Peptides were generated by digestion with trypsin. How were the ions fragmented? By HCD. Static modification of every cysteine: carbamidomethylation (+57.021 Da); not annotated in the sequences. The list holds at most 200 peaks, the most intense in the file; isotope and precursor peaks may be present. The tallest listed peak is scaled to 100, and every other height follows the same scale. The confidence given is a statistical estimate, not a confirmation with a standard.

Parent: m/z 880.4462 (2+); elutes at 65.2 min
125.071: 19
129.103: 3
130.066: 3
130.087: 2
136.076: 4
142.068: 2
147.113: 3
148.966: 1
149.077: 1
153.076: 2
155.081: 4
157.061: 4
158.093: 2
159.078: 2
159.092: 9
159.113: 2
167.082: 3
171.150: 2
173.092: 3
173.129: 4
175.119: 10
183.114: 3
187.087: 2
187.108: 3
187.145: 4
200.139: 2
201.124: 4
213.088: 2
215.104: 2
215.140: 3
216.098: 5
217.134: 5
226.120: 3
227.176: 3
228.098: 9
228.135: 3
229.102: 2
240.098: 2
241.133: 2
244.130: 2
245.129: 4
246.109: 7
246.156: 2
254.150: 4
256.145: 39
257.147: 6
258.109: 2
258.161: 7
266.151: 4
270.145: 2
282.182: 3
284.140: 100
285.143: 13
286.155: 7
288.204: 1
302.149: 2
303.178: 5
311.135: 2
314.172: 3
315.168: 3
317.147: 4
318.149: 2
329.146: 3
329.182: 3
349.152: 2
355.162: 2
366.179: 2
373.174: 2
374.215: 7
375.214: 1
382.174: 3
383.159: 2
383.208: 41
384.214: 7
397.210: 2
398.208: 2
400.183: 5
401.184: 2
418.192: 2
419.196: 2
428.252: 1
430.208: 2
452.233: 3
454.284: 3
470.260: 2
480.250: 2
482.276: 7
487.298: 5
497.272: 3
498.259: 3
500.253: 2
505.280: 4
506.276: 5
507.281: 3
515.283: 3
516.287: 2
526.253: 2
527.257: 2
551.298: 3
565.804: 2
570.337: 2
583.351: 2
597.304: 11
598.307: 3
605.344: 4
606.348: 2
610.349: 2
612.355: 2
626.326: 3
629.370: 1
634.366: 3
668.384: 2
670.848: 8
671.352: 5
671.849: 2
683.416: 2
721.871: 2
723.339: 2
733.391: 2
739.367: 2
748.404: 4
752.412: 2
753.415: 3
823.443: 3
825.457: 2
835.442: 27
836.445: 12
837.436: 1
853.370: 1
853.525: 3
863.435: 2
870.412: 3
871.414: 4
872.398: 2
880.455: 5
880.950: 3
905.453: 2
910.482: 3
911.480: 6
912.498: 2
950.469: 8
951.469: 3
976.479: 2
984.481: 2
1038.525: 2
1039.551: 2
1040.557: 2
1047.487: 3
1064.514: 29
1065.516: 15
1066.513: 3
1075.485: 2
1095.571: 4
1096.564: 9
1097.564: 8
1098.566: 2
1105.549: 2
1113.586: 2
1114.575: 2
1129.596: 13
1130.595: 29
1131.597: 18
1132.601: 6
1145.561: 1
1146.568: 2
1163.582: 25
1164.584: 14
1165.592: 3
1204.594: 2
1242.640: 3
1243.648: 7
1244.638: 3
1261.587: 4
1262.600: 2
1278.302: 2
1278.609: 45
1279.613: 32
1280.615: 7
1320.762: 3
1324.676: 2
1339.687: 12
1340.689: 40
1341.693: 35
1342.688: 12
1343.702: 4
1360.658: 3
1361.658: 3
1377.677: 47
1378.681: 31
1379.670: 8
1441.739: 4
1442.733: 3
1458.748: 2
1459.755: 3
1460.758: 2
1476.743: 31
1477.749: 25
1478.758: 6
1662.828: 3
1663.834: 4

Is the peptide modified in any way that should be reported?
No, there is none to report.

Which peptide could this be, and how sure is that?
{"PWVVDVNDSNFLAGAR": "confident"}

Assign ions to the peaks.
y1 (175.119), y2 (246.156), y3 (303.178), y4 (374.215), y5 (487.298), y6 (634.366), y7 (748.404), y8 (835.442), y9 (950.469), y10 (1064.514), y11 (1163.582), y12 (1278.609), y13 (1377.677), y14 (1476.743), y15 (1662.828), b2 (284.140), b3 (383.208), b4 (482.276), b5 (597.304), y1-NH3 (158.093), y10-NH3 (1047.487), y11-H2O (1145.561), y12-NH3 (1261.587), y13-NH3 (1360.658), a2 (256.145), a4 (454.284), internal-VD-CO (187.108), internal-VD (215.104), internal-WV-CO (258.161), internal-WV (286.155), internal-VVD (314.172), internal-DVN (329.146), internal-SNF (349.152), internal-WVVD (500.253), immonium W (159.092), a2 isotope (257.147), b2 isotope (285.143), y4 isotope (375.214), b3 isotope (384.214), b5 isotope (598.307), y8 isotope (836.445), y9 isotope (951.469), y10 isotope (1065.516), y10 2nd isotope (1066.513), y11-H2O isotope (1146.568), y11 isotope (1164.584), y11 2nd isotope (1165.592), y12-NH3 isotope (1262.600), y12 isotope (1279.613), y12 2nd isotope (1280.615), y13-NH3 isotope (1361.658), y13 isotope (1378.681), y14 isotope (1477.749), y14 2nd isotope (1478.758), y15 isotope (1663.834)

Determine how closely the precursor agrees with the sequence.
The calculated value is m/z 880.4417, and the resulting error is +5.1 ppm.